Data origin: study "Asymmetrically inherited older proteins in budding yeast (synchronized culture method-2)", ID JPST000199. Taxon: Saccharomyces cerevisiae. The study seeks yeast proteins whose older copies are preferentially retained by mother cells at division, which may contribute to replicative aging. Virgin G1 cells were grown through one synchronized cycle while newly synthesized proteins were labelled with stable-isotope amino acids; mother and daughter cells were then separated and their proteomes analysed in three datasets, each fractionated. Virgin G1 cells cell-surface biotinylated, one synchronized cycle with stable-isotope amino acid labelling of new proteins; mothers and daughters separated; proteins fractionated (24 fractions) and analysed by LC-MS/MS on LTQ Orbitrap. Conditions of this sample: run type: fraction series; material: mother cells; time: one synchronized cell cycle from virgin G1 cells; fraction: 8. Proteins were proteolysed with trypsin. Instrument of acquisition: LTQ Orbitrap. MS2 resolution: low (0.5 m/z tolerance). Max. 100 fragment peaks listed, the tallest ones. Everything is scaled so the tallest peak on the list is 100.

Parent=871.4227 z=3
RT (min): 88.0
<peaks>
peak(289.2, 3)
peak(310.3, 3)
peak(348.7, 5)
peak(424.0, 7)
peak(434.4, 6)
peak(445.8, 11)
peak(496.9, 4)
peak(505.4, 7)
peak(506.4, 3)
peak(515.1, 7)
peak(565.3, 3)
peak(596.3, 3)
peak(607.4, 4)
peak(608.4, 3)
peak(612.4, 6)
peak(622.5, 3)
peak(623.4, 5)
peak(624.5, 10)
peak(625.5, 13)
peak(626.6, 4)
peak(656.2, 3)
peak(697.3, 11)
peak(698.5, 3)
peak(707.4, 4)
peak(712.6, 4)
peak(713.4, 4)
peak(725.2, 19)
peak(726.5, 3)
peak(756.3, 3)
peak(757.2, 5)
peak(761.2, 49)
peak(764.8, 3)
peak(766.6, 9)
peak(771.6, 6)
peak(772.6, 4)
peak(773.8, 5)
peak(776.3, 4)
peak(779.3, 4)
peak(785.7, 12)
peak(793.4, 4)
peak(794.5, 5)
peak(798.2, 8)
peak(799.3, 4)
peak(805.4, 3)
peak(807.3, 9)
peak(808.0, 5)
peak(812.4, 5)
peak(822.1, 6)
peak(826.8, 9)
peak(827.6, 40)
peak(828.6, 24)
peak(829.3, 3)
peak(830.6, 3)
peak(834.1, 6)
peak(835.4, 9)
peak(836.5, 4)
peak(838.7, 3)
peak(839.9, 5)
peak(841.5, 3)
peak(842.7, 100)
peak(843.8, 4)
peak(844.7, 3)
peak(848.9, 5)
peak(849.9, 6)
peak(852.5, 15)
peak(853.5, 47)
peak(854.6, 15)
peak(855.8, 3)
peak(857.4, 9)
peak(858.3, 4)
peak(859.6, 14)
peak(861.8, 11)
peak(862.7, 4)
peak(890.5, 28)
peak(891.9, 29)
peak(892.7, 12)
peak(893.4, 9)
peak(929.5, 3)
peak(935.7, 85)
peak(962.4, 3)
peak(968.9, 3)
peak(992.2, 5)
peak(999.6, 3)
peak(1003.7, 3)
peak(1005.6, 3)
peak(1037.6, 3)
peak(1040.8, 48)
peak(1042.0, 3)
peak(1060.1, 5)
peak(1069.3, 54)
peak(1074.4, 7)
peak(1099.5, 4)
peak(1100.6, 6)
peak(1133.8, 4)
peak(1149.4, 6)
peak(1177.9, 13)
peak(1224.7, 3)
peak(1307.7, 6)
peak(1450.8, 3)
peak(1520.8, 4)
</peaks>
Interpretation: EEGC[Carbamidomethyl]GPLSVYPLYGSLPPHQQQR (confidence 0.99)
Calculated mass: 2611.2489 Da
Precursor mass error: -1.0 ppm
Matched intensity: 49%
Bonds covered: 12 of 22
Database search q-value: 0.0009
Protein: Pre-mRNA-splicing factor ATP-dependent RNA helicase PRP43 (PRP43, P53131)
Protein positions: 333-355
Taxon: Saccharomyces cerevisiae
Precursor neutral mass: 2611.246 Da
Residues the ladder does not order: L12-L16, P18-R23
Ions assigned:
| m/z | ion |
|---|---|
| 445.8 | y7++ |
| 712.6 | y12++ |
| 725.2 | b7-H2O |
| 761.2 | y13++ |
| 766.6 | y20+++ |
| 785.7 | y21+++ |
| 793.4 | y6 |
| 812.4 | b8-H2O |
| 842.7 | y14++ |
| 861.8 | b16++ |
| 890.5 | y7 |
| 891.9 | y15++ |
| 929.5 | b9 |
| 935.7 | y16++ |
| 992.2 | y17++ |
| 1040.8 | y18++ |
| 1069.3 | y19++ |
| 1177.9 | y21++ |
| 1520.8 | y13 |